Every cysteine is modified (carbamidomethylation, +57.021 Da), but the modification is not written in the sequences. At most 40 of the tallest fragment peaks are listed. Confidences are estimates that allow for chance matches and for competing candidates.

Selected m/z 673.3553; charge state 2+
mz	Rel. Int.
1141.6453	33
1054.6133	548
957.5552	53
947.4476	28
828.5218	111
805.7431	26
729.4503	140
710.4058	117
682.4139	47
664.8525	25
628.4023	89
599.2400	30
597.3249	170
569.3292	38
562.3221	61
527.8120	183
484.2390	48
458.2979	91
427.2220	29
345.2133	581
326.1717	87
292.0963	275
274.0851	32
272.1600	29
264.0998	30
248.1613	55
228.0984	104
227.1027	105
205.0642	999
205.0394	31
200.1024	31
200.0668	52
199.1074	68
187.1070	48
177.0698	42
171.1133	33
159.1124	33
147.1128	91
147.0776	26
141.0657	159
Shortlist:
1) M[Oxidation]GSPEVTGIIPTK: 99%
Modified residues: oxidation on M1
Monoisotopic mass: 1344.6959 Da
Intensity explained: 89%
Bond coverage: 10 of 12
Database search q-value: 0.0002
Organism: Ramazzottius varieornatus
Precursor neutral mass: 1344.696 Da
Assignments:
b2-64: 141.0657
y1: 147.1128
internal-GI: 171.1133
a2: 177.0698
internal-PT: 199.1074
b2: 205.0642
internal-PE: 227.1027
b3-64: 228.0984
y2: 248.1613
a3: 264.0998
internal-TGI: 272.1600
b3-18: 274.0851
b3: 292.0963
internal-PEV: 326.1717
y3: 345.2133
internal-PEVT: 427.2220
y4: 458.2979
internal-PEVTG: 484.2390
y10^2: 527.8120
y11-18^2: 562.3221
internal-PEVTGI: 597.3249
y6: 628.4023
y7: 729.4503
y8: 828.5218
y9: 957.5552
y10: 1054.6133
y11: 1141.6453

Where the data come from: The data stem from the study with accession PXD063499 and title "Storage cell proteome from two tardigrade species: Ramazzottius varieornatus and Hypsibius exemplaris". The study covers Ramazzottius varieornatus and Hypsibius exemplaris. Conditions of this sample: material: storage cells; treatment: starved 48 h. Digestion: trypsin. The instrument in this experiment was Orbitrap Exploris 480; ions were fragmented by HCD.